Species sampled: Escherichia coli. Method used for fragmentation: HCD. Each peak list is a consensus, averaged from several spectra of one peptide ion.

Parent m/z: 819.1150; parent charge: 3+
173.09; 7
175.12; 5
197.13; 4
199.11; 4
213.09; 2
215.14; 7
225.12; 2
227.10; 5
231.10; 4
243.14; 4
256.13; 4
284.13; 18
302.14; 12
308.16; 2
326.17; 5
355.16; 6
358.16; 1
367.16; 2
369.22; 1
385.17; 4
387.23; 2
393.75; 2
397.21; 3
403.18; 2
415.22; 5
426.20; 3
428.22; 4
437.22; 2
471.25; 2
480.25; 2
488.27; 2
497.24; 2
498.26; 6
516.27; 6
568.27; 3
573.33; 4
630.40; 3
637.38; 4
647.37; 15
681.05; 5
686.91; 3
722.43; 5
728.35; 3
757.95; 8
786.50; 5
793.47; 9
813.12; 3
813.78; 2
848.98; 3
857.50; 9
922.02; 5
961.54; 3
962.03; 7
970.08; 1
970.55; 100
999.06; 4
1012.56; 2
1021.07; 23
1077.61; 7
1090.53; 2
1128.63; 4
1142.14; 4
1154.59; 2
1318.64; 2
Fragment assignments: y1 +R 175.12; y6 630.40; y7 +R 786.50; y7²⁺ 393.75; y10²⁺ +PFD 573.33; y11²⁺ +K 637.38; y12²⁺ +V 686.91; y13²⁺ +A 722.43; y14²⁺ +A 757.95; y15²⁺ +A 793.47; y16²⁺ +Q 857.50; y17²⁺ +E 922.02; y18²⁺ +P 970.55; y19²⁺ +T 1021.07; y20²⁺ +L 1077.61; y21²⁺ +E 1142.14; b2 +AT 173.09; b3 +E 302.14; b4 +L 415.22; b5 +T 516.27; y10-NH3 1128.63; y16-NH3²⁺ 848.98; y18-H2O²⁺ 961.54; y18-NH3²⁺ 962.03; b3-H2O 284.13; b4-H2O 397.21; b5-H2O 498.26; a4 387.23; a5 488.27; parent-H2O³⁺ 813.12; int(LT-H2O) 197.13; int(TP) 199.11; int(TE-H2O) 213.09; int(LT) 215.14; int(EL-H2O) 225.12; int(PE) 227.10; int(TE) 231.10; int(EL) 243.14; int(PEQ) 355.16; int(PEQA) 426.20; int(PEQAA) 497.24; int(PEQAAA) 568.27
Putative peptide: ATELTPEQAAAVKPFDRVVVTGR [99%]
PTMs: none; Chemical formula: C108H179N31O34; Monoisotopic mass: 2454.3231 Da; Protein match: Protein YdgH (ydgH, P76177); Stretches of unproven order: A1-T2, P14-D16, V18-G22